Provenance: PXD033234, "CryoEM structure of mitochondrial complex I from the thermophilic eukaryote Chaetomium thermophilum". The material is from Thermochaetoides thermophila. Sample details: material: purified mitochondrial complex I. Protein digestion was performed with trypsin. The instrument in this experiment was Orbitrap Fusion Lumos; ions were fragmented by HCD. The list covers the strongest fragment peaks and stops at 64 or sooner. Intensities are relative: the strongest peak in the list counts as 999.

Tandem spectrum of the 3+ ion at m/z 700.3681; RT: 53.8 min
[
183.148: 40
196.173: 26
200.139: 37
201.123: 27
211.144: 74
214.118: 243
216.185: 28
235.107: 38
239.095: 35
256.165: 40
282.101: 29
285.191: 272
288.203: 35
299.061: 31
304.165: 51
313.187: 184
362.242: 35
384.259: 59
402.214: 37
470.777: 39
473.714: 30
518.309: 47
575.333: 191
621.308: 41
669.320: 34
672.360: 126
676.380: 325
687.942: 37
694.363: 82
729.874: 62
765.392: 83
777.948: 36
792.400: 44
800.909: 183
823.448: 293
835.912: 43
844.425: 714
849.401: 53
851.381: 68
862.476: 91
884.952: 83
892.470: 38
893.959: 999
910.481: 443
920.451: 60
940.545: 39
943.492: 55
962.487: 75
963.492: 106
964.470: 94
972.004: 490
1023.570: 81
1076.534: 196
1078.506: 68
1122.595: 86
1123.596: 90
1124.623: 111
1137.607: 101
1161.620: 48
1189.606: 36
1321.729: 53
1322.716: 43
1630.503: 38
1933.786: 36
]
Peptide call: GVGVVSAADALNLSFTGVMLR, carrying a sodium ion in place of a proton (+21.982 Da) at an undetermined site, 90%
Taxon: Chaetomium thermophilum
Ion assignments: y2+ 288.203, y4+ 518.309, y5+ 575.333, y6+ 676.380, y7+ 823.448, y8+ 910.481, y9+ 1023.570, y10+ 1137.607, y12+ 1321.729, y13++ 729.874, y14++ 765.392, y15++ 800.909, y16++ 844.425, y17++ 893.959, y18++ 943.492, y19++ 972.004, b3+ 214.118, b4+ 313.187, b10+ 849.401, b11+ 962.487, b12+ 1076.534, b13+ 1189.606, y3-NH3+ 402.214, y8-H2O+ 892.470, y15-NH3++ 792.400, y16-NH3++ 835.912, y17-H2O++ 884.952, y19-NH3++ 963.492, a4+ 285.191, a13+ 1161.620, precursor-H2O+++ 694.363, int LS 201.123, int SF 235.107, int VGV 256.165